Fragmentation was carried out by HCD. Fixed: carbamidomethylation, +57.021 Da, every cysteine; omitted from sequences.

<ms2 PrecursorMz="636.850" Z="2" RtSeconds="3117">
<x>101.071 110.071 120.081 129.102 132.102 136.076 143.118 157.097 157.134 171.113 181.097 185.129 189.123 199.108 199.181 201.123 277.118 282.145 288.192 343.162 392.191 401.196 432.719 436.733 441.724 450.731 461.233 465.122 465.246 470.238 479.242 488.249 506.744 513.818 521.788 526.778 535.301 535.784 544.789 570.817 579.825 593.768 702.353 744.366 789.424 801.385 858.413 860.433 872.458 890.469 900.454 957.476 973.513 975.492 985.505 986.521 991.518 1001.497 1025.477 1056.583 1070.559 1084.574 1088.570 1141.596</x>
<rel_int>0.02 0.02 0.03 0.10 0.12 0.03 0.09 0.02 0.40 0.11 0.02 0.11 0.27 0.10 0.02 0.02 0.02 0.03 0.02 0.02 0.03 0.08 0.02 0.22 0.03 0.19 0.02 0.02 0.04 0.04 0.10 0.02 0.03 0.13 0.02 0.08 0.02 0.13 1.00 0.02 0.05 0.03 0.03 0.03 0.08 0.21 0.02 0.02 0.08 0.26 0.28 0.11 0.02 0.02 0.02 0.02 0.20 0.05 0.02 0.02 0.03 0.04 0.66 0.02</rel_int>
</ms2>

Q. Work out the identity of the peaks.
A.
mz,ion
132.10,y_1 +L
189.12,y_2 +G
288.19,y_3 +V
789.42,y_9
890.47,y_10 +T
991.52,y_11 +T
1088.57,y_12 +P
544.79,y_12^2
185.13,b_2 +AI
985.51,b_11
1084.57,b_12 +V
1141.60,b_13 +G
171.11,y_2-H2O
872.46,y_10-H2O
436.73,y_10-H2O^2
973.51,y_11-H2O
1070.56,y_12-H2O
535.78,y_12-H2O^2
157.13,a_2
1056.58,a_12
129.10,int GV-CO
157.10,int GV
181.10,int PT-H2O
199.11,int PT

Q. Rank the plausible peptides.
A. AIPTTGRGSSGVGL (99%)

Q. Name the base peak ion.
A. At m/z 544.789 the ion is y_12^2, which denotes the last 12 residues (PTTGRGSSGVGL), charge 2+.